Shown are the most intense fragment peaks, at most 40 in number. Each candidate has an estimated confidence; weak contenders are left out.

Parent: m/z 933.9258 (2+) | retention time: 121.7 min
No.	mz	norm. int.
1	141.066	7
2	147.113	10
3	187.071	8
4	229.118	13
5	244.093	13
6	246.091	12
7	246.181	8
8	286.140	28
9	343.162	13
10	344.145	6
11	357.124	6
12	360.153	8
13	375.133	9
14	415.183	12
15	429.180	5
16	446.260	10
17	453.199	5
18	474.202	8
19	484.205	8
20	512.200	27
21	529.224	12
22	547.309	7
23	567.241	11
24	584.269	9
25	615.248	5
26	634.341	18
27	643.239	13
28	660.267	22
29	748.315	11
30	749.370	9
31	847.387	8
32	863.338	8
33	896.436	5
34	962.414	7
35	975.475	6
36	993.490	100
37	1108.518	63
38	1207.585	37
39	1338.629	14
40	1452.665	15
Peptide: ADVENMVDPFDSTAEVK
Reliability: near certain, 99%
Modifications: none; Share of listed intensity explained: 86%; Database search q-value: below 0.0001; From protein: Uncharacterized protein (LtaPh_2706400, A0A640KK59); Location: 430-446
Fragment matches: 993.490 is y9+, 1108.518 is y10+, 1207.585 is y11+, 286.140 is b3+, 512.200 is b5-NH3+, 660.267 is b6+, 634.341 is y6+, 1452.665 is y13+, 1338.629 is y12+, 244.093 is int(EN), 343.162 is int(VEN), 643.239 is b6-NH3+, 229.118 is int(VE), 529.224 is b5+, 415.183 is b4+, 246.091 is int(NM), 147.113 is y1+, 446.260 is y4+, 749.370 is y7+, 375.133 is int(ENM), 360.153 is int(DPF), 187.071 is b2+, 246.181 is y2+, 474.202 is int(VENM), 547.309 is y5+, 357.124 is int(ENM-H2O), 344.145 is int(DVE), 975.475 is y9-H2O+, 896.436 is y8+

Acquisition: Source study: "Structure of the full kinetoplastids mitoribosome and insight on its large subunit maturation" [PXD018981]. The study covers Leishmania tarentolae and Trypanosoma cruzi cruzi. The sample was digested using trypsin. The instrument was Q Exactive, and the fragmentation method was HCD.